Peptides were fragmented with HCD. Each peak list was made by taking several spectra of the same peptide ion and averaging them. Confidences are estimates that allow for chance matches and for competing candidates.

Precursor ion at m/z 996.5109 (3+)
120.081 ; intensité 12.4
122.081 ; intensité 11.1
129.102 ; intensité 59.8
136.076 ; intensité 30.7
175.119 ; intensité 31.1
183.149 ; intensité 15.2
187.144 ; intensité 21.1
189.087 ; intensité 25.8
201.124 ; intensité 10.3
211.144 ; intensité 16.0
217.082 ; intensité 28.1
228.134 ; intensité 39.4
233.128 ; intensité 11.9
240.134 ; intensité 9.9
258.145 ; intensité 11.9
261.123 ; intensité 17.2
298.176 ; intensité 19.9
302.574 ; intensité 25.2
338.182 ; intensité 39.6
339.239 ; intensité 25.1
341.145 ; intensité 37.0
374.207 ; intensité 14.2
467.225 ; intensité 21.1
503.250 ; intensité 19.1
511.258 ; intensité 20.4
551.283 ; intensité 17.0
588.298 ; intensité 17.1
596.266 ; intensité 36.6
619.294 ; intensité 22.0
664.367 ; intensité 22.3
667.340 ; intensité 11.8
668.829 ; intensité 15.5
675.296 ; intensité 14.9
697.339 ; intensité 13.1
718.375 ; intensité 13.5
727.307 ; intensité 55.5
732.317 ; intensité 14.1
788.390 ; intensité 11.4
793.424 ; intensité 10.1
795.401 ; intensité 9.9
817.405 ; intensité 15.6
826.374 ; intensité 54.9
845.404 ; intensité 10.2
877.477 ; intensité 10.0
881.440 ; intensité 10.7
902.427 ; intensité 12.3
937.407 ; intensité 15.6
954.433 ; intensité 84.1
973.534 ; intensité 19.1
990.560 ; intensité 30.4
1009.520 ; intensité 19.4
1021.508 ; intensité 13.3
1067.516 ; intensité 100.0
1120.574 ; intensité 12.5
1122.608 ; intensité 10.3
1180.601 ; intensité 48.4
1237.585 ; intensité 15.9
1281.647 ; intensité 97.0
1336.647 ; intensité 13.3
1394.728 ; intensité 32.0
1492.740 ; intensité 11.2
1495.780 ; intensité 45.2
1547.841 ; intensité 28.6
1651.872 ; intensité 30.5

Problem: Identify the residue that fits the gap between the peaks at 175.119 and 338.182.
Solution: Gap 163.063: tyrosine (Y), residue mass 163.063.

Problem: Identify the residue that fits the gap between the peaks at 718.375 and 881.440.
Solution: The distance between the peaks is 163.065, which fits the residue mass of tyrosine (Y), 163.063.

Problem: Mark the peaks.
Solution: 175.12 is y1 +R; 338.18 is y2 +Y; 467.23 is y3 +E; 596.27 is y4 +E; 727.31 is y5 +M; 826.37 is y6 +V; 954.43 is y7 +Q; 1067.52 is y8 +L; 1180.60 is y9 +L; 1281.65 is y10 +T; 1394.73 is y11 +I; 1495.78 is y12 +T; 1651.87 is y14 +GV; 217.08 is b2 +SE; 718.38 is b6; 881.44 is b7 +Y; 1237.59 is b10 +QNN; 619.29 is b10^2; 1336.65 is b11 +V; 668.83 is b11^2; 697.34 is b12^2 +G; 1492.74 is b13 +V; 937.41 is y7-NH3; 788.39 is b14-H2O^2; 189.09 is a2; 183.15 is internal-PL-CO; 201.12 is internal-VT; 211.14 is internal-PL; 228.13 is internal-QV; 240.13 is internal-GVT-H2O; 258.15 is internal-GVT; 339.24 is internal-PLK; 793.42 is internal-PLKYYQ; 136.08 is immonium Y

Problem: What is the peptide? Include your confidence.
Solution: SEPLKYYQNNVGVTITLLQVMEEYR (firm)